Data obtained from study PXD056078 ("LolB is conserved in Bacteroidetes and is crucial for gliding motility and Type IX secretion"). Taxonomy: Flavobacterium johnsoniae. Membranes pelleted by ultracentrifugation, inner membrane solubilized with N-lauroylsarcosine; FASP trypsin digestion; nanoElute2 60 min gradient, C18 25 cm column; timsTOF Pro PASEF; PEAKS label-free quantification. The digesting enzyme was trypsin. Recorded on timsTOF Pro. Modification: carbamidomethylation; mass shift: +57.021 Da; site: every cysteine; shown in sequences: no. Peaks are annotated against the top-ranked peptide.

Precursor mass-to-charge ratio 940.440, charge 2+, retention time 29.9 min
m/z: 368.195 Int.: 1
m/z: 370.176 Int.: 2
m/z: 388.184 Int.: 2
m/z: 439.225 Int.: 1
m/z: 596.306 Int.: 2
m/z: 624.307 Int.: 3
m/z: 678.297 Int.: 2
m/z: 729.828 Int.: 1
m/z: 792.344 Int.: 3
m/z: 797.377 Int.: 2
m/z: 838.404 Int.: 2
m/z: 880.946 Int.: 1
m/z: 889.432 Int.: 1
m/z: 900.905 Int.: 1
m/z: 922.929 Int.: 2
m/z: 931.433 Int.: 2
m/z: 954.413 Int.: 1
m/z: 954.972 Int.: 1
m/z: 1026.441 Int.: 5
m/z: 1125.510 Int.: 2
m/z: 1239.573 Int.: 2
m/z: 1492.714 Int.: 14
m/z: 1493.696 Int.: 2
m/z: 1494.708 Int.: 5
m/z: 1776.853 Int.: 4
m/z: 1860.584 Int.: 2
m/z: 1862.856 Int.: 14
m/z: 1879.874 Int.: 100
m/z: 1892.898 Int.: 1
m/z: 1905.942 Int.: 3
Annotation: y6 (678.297); y7 +N (792.344); y9 +SF (1026.441); y10 +V (1125.510); y11 +N (1239.573); y14 +PGV (1492.714); y15++ +T (797.377); b4 (388.184); b4-H2O (370.176); b7-NH3 (624.307); precursor-H2O++ (931.433); precursor (1879.874); internal-PGVN (368.195)
Sequences that fit:
#1 QGTTPGVNVSFNSGNMNR, probability 0.90
PTMs: none | Cleavages seen: 7 of 17 | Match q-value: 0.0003 | Precursor neutral mass: 1878.865 Da